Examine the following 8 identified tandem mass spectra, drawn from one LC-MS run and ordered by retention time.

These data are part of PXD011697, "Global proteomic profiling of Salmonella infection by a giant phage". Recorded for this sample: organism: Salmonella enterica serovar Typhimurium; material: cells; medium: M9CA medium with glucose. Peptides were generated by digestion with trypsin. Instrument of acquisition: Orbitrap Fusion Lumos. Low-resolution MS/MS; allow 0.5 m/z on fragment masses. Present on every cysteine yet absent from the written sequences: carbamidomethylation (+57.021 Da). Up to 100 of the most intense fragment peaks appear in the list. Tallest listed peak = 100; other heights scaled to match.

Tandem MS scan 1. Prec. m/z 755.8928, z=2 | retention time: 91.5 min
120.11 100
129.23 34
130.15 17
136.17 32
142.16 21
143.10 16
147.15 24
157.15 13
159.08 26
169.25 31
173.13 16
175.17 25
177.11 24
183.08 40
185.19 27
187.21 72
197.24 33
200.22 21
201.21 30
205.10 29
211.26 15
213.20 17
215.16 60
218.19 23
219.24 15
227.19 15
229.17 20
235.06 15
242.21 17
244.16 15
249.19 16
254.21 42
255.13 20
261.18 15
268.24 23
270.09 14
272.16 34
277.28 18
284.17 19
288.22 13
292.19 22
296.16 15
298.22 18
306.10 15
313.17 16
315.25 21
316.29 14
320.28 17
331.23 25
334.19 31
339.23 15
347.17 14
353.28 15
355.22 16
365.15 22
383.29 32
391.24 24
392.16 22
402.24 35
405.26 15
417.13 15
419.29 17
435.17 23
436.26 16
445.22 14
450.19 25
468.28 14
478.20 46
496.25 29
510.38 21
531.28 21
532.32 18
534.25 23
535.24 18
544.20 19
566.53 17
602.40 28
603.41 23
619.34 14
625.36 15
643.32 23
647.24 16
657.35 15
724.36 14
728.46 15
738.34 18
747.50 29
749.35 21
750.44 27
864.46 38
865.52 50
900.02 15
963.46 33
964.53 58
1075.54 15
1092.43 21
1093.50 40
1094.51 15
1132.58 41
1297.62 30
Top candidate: LTGFEVDFAEALAK, 99%
Fragment assignments: 147.15 = y(1); 218.19 = y(2); 331.23 = y(3); 402.24 = y(4); 531.28 = y(5); 602.40 = y(6); 749.35 = y(7); 864.46 = y(8); 963.46 = y(9); 215.16 = b(2); 272.16 = b(3); 419.29 = b(4); 647.24 = b(6); 313.17 = y(3)-H2O; 1075.54 = y(10)-NH3; 254.21 = b(3)-H2O; 187.21 = a(2); 244.16 = a(3); 391.24 = a(4); 619.34 = a(6); 120.11 = imm F

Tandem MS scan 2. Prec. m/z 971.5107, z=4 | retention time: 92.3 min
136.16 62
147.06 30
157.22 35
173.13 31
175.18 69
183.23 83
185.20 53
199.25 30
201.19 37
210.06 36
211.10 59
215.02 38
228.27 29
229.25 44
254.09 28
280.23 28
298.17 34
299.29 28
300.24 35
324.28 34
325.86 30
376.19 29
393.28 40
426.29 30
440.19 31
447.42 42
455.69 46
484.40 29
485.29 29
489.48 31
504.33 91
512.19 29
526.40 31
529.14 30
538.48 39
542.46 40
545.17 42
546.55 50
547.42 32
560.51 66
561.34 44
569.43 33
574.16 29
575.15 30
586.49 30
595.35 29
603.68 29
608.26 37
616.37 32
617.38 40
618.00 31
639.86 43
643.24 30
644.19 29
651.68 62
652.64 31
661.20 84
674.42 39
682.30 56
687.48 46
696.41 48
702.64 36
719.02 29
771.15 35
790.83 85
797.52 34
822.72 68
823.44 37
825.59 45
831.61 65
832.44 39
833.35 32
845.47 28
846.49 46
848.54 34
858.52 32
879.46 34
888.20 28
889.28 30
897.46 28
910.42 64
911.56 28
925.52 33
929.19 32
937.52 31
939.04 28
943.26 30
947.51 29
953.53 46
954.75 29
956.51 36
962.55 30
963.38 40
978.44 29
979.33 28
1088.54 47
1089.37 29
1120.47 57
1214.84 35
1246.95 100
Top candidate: KHIGM[Oxidation]VDLPLLSAPSLQQQLVGHPSANM[Oxidation]TLEQLER, 99%
Fragment assignments: 175.18 = y(1); 545.17 = y(4); 674.42 = y(5); 888.20 = y(7); 1246.95 = y(22)++; 831.61 = y(22)+++; 682.30 = b(6); 910.42 = b(8); 504.33 = b(9)++; 1120.47 = b(10); 617.38 = b(11)++; 696.41 = b(13)++; 911.56 = b(8) isotope

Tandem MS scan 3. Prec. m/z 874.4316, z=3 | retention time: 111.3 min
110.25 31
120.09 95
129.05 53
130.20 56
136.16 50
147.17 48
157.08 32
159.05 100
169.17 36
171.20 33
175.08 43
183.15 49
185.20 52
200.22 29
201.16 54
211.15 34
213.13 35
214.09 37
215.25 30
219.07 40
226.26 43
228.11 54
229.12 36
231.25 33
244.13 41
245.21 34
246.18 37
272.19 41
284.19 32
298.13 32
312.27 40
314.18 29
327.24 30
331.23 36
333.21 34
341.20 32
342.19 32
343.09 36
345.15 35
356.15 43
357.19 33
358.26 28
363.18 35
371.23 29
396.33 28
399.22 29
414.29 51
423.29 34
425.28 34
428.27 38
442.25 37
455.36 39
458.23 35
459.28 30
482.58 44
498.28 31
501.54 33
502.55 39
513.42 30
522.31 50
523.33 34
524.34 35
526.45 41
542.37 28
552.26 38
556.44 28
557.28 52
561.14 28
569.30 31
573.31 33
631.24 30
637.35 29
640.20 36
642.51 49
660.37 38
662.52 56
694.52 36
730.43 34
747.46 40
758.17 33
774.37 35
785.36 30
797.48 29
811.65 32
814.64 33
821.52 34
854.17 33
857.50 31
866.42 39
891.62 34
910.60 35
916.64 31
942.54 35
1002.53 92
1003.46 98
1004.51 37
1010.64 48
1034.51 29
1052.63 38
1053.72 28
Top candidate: M[Oxidation]ANM[Oxidation]CVVSGFAVNGVAALHSDLVVK, 99%
Fragment assignments: 147.17 = y(1); 246.18 = y(2); 345.15 = y(3); 458.23 = y(4); 573.31 = y(5); 660.37 = y(6); 797.48 = y(7); 399.22 = y(7)++; 910.60 = y(8); 1052.63 = y(10); 219.07 = b(2); 333.21 = b(3); 640.20 = b(5); 785.36 = b(15)++; 327.24 = y(3)-H2O; 1034.51 = y(10)-H2O; 556.44 = y(5)-NH3 or b(10)-H2O++; 110.25 = imm H; 120.09 = imm F; 1053.72 = y(10) isotope

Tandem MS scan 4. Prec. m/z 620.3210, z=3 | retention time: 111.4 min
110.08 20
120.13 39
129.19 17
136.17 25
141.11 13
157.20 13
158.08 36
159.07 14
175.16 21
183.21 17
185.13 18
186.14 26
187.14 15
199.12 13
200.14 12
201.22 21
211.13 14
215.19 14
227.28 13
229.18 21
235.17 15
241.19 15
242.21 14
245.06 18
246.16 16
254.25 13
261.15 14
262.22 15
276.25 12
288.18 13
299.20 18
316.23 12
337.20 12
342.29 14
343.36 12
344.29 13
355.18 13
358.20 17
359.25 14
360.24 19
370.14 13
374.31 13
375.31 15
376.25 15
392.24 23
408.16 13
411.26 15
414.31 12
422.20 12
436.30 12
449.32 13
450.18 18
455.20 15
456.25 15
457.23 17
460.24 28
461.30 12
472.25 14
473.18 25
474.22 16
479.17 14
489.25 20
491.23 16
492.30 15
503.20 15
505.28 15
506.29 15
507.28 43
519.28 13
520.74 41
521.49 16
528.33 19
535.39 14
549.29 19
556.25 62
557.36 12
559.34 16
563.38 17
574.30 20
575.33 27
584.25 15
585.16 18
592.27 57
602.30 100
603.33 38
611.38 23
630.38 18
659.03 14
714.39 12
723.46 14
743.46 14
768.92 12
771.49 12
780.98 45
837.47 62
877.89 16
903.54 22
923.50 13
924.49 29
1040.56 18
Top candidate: NALDELYHCLAVTLAR, 99%
Fragment assignments: 175.16 = y(1); 460.24 = y(4); 559.34 = y(5); 630.38 = y(6); 743.46 = y(7); 903.54 = y(8); 1040.56 = y(9); 520.74 = y(9)++; 602.30 = y(10)++; 659.03 = y(11)++; 723.46 = y(12)++; 780.98 = y(13)++; 837.47 = y(14)++; 186.14 = b(2); 299.20 = b(3); 414.31 = b(4); 158.08 = a(2); 110.08 = imm H; 136.17 = imm Y

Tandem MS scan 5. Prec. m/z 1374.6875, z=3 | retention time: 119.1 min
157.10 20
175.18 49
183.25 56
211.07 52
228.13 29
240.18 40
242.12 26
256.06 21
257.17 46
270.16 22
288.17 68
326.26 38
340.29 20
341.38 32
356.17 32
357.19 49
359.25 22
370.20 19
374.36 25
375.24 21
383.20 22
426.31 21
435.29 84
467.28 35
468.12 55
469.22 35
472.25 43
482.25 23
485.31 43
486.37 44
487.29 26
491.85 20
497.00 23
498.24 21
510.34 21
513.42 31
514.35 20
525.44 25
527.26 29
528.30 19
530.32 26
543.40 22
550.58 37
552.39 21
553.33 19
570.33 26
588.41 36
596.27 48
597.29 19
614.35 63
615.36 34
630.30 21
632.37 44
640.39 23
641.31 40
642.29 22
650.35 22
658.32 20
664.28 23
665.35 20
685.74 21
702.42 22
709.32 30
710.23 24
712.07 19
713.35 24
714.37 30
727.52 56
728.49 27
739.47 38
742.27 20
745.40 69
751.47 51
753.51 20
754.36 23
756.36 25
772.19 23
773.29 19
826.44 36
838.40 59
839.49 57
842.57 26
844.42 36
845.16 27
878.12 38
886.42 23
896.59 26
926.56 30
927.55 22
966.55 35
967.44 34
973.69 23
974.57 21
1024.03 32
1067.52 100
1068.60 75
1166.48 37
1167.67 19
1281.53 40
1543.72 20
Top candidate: SSVTEGALVQNGQASALATVQQLDPIYVDVTQSSNDFLR, 90%
Fragment assignments: 175.18 = y(1); 288.17 = y(2); 435.29 = y(3); 664.28 = y(5); 751.47 = y(6); 838.40 = y(7); 966.55 = y(8); 1067.52 = y(9); 1166.48 = y(10); 1281.53 = y(11); 641.31 = y(11)++; 1543.72 = y(13); 632.37 = b(7); 745.40 = b(8); 844.42 = b(9); 270.16 = y(2)-H2O; 256.06 = b(3)-H2O; 357.19 = b(4)-H2O; 614.35 = b(7)-H2O; 826.44 = b(9)-H2O; 157.10 = b(2)-H2O or y(1)-H2O; 615.36 = b(7)-H2O isotope; 1068.60 = y(9) isotope; 1167.67 = y(10) isotope

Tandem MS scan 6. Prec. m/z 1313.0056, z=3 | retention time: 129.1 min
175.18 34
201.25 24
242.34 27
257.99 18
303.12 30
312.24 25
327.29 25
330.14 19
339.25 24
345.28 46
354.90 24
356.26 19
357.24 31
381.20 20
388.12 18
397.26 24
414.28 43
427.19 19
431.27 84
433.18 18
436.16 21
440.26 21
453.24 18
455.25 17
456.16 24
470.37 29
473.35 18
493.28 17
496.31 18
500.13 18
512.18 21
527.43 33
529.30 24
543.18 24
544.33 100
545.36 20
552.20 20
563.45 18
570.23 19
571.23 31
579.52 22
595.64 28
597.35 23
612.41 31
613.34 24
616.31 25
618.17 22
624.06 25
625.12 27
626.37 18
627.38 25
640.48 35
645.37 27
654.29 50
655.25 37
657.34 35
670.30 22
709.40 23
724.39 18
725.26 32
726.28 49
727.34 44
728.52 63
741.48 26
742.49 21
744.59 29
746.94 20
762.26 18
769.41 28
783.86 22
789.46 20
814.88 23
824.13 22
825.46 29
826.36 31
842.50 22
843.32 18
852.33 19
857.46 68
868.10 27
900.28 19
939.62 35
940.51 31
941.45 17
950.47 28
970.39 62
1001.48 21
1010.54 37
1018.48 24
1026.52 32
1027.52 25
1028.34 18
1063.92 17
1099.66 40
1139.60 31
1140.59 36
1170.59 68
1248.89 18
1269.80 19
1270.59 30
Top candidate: ISGVLGLLEQEPDVFLQSGAQANDGEVAEIEALIQQR, 99%
Fragment assignments: 175.18 = y(1); 303.12 = y(2); 431.27 = y(3); 544.33 = y(4); 657.34 = y(5); 728.52 = y(6); 857.46 = y(7); 970.39 = y(8); 1099.66 = y(9); 1269.80 = y(11); 201.25 = b(2); 257.99 = b(3); 357.24 = b(4); 470.37 = b(5); 527.43 = b(6); 640.48 = b(7); 1010.54 = b(10); 1139.60 = b(11); 1270.59 = b(25)++; 339.25 = b(4)-H2O; 1170.59 = y(10) or y(22)++; 545.36 = y(4) isotope

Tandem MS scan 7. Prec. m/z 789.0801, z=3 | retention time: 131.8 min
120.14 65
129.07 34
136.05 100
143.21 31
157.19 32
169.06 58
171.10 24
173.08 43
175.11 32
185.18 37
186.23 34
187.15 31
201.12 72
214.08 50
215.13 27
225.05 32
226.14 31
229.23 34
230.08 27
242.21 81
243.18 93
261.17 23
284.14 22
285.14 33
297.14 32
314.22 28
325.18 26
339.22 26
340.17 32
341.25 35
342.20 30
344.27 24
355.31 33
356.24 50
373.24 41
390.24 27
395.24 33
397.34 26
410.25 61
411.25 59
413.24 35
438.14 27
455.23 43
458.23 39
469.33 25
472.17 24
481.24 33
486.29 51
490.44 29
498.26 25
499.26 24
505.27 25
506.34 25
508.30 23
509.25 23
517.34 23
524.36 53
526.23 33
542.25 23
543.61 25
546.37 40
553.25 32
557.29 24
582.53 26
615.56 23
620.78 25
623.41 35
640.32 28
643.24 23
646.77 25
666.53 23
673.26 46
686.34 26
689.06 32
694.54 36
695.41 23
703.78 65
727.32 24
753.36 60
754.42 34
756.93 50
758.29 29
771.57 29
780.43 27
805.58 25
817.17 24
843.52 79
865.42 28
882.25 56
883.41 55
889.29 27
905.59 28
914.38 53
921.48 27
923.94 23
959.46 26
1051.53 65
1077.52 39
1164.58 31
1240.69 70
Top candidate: TVVAGQSFGGLSALYAGLNWPTR, 90%
Fragment assignments: 175.11 = y(1); 373.24 = y(3); 673.26 = y(5); 843.52 = y(7); 914.38 = y(8); 1077.52 = y(9); 905.59 = y(17)++; 201.12 = b(2); 643.24 = b(7); 553.25 = b(12)++; 542.25 = y(4)-NH3; 173.08 = a(2); 120.14 = imm F; 136.05 = imm Y

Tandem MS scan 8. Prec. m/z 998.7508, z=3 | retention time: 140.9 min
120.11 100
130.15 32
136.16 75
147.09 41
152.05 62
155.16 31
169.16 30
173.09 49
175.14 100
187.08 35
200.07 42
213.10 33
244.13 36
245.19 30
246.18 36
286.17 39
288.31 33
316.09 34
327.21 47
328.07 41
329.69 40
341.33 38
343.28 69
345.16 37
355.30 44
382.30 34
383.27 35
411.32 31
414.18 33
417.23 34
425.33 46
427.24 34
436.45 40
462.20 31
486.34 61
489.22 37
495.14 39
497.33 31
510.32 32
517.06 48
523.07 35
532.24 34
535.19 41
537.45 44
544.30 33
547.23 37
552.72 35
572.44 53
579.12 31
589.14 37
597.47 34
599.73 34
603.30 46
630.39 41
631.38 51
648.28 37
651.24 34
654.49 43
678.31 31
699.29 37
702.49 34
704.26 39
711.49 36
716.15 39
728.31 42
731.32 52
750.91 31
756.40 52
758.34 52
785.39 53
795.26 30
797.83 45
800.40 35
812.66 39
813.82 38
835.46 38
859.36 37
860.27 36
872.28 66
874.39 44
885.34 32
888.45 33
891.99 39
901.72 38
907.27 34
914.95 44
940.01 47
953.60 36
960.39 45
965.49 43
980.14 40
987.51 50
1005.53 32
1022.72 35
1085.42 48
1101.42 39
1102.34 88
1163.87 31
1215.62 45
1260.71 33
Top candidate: M[Oxidation]GTDNLFQTGFDFSDSLDDNGEFSYR, 90%
Fragment assignments: 175.14 = y(1); 425.33 = y(3); 572.44 = y(4); 758.34 = y(6); 872.28 = y(7); 987.51 = y(8); 1102.34 = y(9); 1215.62 = y(10); 535.19 = b(5); 648.28 = b(6); 795.26 = b(7); 120.11 = imm F; 136.16 = imm Y